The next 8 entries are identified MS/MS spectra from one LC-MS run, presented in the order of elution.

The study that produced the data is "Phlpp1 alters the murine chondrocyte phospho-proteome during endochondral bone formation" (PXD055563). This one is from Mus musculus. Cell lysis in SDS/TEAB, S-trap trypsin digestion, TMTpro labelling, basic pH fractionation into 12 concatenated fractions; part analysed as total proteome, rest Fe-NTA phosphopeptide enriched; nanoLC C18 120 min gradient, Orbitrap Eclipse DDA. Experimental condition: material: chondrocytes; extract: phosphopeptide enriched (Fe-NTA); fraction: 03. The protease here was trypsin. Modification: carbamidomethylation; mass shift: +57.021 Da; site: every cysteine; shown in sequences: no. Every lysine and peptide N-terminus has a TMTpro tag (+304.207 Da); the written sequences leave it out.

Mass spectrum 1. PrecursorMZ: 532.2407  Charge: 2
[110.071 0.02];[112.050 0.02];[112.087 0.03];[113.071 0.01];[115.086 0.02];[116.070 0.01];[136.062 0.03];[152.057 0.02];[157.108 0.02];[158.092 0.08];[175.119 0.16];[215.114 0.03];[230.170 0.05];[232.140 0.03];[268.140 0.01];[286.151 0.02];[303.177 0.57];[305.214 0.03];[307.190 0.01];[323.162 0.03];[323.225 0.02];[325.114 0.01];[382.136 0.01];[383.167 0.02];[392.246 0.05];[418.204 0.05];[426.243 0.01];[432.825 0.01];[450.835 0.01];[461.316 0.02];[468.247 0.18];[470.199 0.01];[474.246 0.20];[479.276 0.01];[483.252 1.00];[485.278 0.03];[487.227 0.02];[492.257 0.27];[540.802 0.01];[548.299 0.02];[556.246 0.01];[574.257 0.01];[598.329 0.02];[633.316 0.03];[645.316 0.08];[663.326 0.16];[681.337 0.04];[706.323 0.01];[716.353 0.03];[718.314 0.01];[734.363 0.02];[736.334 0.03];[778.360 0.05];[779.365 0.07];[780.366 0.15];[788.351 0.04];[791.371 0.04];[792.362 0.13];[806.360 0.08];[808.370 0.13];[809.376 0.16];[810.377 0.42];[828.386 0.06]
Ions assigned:
Imm-R-NH3	112.087
y1-H2O	157.108
y1-NH3	158.092
y1	175.119
y2-NH3	215.114
y2	232.140
y3-NH3	286.151
y3	303.177
cleaved tag	305.214
b1	392.246
y4	418.204
b2	479.276
prec-H3PO4++	483.252
y5-H3PO4	487.227
b3-H3PO4	548.299
y6-H3PO4	574.257
b4-H3PO4	663.326
b5-H3PO4	734.363
Peptide matches:
* SSS(ph)DAGR, probability 95%
Modifications: phosphorylation on S3
Calculated monoisotopic mass: 1062.4668 Da
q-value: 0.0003

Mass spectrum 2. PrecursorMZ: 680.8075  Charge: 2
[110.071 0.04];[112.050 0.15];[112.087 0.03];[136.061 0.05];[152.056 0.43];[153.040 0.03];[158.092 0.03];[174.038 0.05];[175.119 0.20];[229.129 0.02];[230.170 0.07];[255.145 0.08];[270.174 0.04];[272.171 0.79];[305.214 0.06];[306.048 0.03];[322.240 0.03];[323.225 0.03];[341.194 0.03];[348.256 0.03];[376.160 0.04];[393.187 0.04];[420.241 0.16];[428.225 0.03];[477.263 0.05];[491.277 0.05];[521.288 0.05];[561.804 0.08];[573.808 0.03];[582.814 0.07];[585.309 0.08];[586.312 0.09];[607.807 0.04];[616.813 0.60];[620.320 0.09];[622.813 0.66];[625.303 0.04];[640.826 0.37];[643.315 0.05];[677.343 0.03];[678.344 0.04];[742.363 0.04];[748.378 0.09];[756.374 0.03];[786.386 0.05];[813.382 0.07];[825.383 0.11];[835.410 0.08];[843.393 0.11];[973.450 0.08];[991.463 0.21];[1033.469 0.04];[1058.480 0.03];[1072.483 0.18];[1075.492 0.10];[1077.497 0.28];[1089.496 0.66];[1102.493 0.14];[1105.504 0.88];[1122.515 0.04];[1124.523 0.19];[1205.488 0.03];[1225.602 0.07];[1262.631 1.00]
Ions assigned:
Imm-R-NH3	112.087
y1-NH3	158.092
y1	175.119
y2-NH3	255.145
y2	272.171
cleaved tag	305.214
y3-H3PO4	341.194
b1	420.241
y4-H3PO4	428.225
b2	491.277
b3	620.320
y6-H3PO4	643.315
b4	748.378
b5	835.410
y8-H3PO4	843.393
b7-H3PO4	991.463
Peptide matches:
* DAEQSSS(ph)PR, probability 95%
Modifications: phosphorylation on S7
Calculated monoisotopic mass: 1359.5992 Da

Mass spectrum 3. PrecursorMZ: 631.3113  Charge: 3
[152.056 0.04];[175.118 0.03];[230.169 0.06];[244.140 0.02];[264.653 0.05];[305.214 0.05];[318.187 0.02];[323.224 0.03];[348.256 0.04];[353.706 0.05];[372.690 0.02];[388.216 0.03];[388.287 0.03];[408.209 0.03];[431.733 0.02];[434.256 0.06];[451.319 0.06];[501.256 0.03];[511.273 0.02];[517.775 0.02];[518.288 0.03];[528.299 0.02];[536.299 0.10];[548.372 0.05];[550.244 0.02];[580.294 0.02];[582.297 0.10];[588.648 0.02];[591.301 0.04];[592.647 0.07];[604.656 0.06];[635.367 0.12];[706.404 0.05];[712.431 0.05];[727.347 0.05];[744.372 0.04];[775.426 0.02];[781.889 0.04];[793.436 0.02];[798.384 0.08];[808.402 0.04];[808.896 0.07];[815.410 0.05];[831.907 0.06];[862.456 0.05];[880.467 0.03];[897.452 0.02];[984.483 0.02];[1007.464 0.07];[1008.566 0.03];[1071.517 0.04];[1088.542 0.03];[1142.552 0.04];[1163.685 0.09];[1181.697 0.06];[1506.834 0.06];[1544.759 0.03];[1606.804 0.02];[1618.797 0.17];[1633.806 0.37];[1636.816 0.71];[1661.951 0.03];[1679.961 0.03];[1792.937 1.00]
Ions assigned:
y1	175.118
y2-H3PO4	244.140
y4-H3PO4++	264.653
cleaved tag	305.214
y6-H3PO4++	372.690
y7-H3PO4++	408.209
y9-H3PO4++	501.256
b3-H2O	518.288
y4-H3PO4	528.299
b3	536.299
y9++	550.244
y11-H3PO4++	580.294
b4	635.367
b5	706.404
y6-H3PO4	744.372
b6-H2O	775.426
b6	793.436
y7-H3PO4	815.410
b7-H2O	862.456
b7	880.467
y10-H3PO4	1088.542
Peptide matches:
* GSSVASSVASEQRS(ph)R, probability 95%
Modifications: phosphorylation on S14
Calculated monoisotopic mass: 1890.9121 Da
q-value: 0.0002

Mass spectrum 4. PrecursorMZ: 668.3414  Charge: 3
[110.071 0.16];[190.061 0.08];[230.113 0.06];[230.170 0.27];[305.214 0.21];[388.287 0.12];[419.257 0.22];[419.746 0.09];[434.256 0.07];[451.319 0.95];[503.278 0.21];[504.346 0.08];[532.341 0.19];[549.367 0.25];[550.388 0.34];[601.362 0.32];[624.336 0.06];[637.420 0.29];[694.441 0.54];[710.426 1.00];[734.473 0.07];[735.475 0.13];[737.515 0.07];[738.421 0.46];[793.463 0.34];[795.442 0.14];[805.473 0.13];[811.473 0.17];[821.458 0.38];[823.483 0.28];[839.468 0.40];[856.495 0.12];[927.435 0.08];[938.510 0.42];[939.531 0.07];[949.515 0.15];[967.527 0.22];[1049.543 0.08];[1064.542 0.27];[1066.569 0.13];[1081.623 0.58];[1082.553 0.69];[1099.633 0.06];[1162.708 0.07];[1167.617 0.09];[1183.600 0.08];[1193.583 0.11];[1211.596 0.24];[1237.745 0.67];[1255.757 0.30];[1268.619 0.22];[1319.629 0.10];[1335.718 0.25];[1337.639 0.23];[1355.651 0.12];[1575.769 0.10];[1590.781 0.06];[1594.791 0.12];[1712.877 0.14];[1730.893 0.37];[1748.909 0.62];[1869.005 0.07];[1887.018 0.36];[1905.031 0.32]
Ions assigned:
Imm-H	110.071
TQ internal	230.113
cleaved tag	305.214
b1	419.257
y1	451.319
a2	504.346
b2	532.341
y2	550.388
b3-H3PO4	601.362
y3	637.420
y4	694.441
b4-H3PO4	738.421
y5-H2O	805.473
y5	823.483
b5-H3PO4	839.468
y6	938.510
b6-H3PO4	967.527
y7-NH3	1049.543
y7	1066.569
b7-H3PO4	1082.553
y8	1167.617
b8-H3PO4	1211.596
b9-H3PO4	1268.619
b10-H3PO4	1355.651
Peptide matches:
* NLS(ph)HTQDEGSVK, probability 99%
Modifications: phosphorylation on S3
Calculated monoisotopic mass: 2002.0018 Da

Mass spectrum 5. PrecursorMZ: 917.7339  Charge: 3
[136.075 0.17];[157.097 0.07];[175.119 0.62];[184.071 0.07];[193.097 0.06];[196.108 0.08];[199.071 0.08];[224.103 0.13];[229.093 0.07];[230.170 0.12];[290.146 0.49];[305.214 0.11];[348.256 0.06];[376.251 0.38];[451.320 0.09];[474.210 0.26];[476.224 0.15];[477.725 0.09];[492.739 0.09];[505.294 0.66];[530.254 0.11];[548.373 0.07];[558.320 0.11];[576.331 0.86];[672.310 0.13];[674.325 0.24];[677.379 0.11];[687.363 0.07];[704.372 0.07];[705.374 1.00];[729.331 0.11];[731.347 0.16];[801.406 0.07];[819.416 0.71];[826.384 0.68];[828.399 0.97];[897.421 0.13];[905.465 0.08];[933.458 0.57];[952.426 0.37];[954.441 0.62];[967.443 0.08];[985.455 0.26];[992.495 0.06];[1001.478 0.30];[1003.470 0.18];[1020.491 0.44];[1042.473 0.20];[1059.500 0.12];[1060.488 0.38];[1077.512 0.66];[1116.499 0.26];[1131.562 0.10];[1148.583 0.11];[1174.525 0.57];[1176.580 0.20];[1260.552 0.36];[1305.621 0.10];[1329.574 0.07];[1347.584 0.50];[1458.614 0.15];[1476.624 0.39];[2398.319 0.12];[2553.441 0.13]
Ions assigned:
Imm-Y	136.075
GV internal	157.097
y1	175.119
NN internal	229.093
y2	290.146
cleaved tag	305.214
a1	348.256
b1	376.251
y3	476.224
y9-H3PO4++	477.725
b2	505.294
b3-H2O	558.320
b3	576.331
y5	674.325
a4	677.379
b4-H2O	687.363
b4	705.374
y6	731.347
b5-H2O	801.406
b5	819.416
y7	828.399
y8-H3PO4	897.421
a6	905.465
b6	933.458
y9-H3PO4	954.441
a7	992.495
b7-NH3	1003.470
b7	1020.491
b8-H2O	1059.500
b8-NH3	1060.488
b8	1077.512
a9	1148.583
y11-H3PO4	1174.525
b9	1176.580
b10	1305.621
Peptide matches:
* AEAENNSGVESSGYGS(ph)PGPTWDR, probability 99%
Modifications: phosphorylation on S16
Calculated monoisotopic mass: 2750.1782 Da

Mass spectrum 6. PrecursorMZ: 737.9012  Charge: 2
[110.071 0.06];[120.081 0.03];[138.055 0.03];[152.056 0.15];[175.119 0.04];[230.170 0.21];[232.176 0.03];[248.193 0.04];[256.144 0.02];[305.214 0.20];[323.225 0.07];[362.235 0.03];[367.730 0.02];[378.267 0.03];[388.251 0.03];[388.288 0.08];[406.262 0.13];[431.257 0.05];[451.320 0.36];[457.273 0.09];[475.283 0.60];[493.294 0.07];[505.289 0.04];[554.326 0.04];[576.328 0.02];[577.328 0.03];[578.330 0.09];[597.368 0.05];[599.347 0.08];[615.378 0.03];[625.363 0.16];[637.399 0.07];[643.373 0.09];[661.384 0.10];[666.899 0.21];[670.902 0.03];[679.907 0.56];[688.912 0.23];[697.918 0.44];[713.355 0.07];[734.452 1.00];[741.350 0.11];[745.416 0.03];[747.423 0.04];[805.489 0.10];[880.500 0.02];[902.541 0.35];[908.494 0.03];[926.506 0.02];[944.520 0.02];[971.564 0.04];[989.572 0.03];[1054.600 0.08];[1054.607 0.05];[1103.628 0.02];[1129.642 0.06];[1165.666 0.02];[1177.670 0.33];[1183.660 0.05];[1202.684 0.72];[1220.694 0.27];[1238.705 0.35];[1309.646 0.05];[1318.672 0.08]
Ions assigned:
cleaved tag	305.214
a1	378.267
b1	406.262
y1	451.320
b2-H3PO4	475.283
y2	637.399
b4-H3PO4	643.373
prec-H3PO4++	688.912
a4	713.355
y3	734.452
b4	741.350
y4	805.489
y5	902.541
b6-H3PO4	926.506
y6-H3PO4	971.564
Peptide matches:
* TS(ph)PAPWK, probability 98%
Modifications: phosphorylation on S2
Calculated monoisotopic mass: 1473.7878 Da

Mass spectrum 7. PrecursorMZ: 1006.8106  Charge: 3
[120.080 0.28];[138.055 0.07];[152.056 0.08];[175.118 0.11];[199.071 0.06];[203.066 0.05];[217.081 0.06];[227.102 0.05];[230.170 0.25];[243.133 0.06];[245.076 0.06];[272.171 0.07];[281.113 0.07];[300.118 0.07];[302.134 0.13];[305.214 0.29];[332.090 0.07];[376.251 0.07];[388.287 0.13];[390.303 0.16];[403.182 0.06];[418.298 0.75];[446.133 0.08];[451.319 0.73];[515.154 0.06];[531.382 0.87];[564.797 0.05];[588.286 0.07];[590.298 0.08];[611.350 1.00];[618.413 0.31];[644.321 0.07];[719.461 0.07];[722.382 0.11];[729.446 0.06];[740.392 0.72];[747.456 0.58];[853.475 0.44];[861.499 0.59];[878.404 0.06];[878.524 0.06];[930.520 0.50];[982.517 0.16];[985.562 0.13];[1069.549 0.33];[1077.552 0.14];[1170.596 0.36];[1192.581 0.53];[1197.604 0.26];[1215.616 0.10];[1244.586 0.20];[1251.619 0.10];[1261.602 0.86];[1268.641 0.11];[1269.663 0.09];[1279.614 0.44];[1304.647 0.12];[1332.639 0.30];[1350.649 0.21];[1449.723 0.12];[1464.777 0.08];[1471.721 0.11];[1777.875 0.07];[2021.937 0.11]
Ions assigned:
SE-H2O internal	199.071
DS internal	203.066
SE internal	217.081
EL internal	243.133
VSD internal	302.134
cleaved tag	305.214
a1	390.303
SDVT internal	403.182
b1	418.298
y1	451.319
b2	531.382
y2	611.350
b3	618.413
a4	719.461
y3-H2O	722.382
b4-H2O	729.446
y3	740.392
b4	747.456
y4	853.475
b5	861.499
b6-H3PO4	930.520
y5	982.517
y6	1069.549
b7-H3PO4	1077.552
y7	1170.596
b8-H3PO4	1192.581
y8	1269.663
b9-H3PO4	1279.614
b10-H3PO4	1350.649
b11-H3PO4	1449.723
y10	1471.721
Peptide matches:
* IISENS(ph)M(ox)DSAVSDVTSELECK, probability 95%
* IISENSM(ox)DS(ph)AVSDVTSELECK, probability 5%
Modifications: phosphorylation on S6 and oxidation on M7
Calculated monoisotopic mass: 3017.4107 Da
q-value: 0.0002

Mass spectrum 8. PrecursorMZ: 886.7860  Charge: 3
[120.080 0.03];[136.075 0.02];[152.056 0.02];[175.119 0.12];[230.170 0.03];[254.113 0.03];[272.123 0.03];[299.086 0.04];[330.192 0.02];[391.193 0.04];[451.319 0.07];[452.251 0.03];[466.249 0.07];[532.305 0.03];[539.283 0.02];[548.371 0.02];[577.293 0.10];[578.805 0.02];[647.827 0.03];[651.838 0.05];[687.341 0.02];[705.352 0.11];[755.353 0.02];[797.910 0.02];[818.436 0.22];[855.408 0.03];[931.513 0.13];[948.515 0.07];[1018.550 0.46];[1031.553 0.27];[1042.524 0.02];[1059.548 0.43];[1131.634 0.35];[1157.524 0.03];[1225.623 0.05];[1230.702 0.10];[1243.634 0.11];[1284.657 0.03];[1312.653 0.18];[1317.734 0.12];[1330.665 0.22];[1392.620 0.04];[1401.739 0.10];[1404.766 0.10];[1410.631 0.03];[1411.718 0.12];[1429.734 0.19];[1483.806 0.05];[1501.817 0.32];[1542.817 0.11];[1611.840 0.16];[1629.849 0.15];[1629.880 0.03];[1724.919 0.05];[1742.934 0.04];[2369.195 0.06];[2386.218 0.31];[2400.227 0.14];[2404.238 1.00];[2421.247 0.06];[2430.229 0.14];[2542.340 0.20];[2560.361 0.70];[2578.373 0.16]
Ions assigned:
y1	175.119
PSS-H2O internal	254.113
PSS internal	272.123
b3-H3PO4++	330.192
y3	391.193
b6-H3PO4++	466.249
y5	577.293
b8-H3PO4++	578.805
y6-H2O	687.341
y6	705.352
b11-H2O++	755.353
y7	818.436
b13-H2O++	855.408
y8	931.513
y9	1018.550
b7-H3PO4	1059.548
y10	1131.634
b7	1157.524
y11	1230.702
b9-H3PO4	1243.634
y12	1317.734
b10-H3PO4	1330.665
y13	1404.766
b10-H2O	1410.631
b11-H3PO4	1429.734
y14-H2O	1483.806
y14	1501.817
b12-H3PO4	1542.817
b13-H3PO4	1629.849
y15	1629.880
b14-H3PO4	1742.934
Peptide matches:
* S(ph)RESANQPSSVLSLLQSVSER, probability 90%
* SRES(ph)ANQPSSVLSLLQSVSER, probability 10%
Modifications: phosphorylation on S1
Calculated monoisotopic mass: 2657.3346 Da
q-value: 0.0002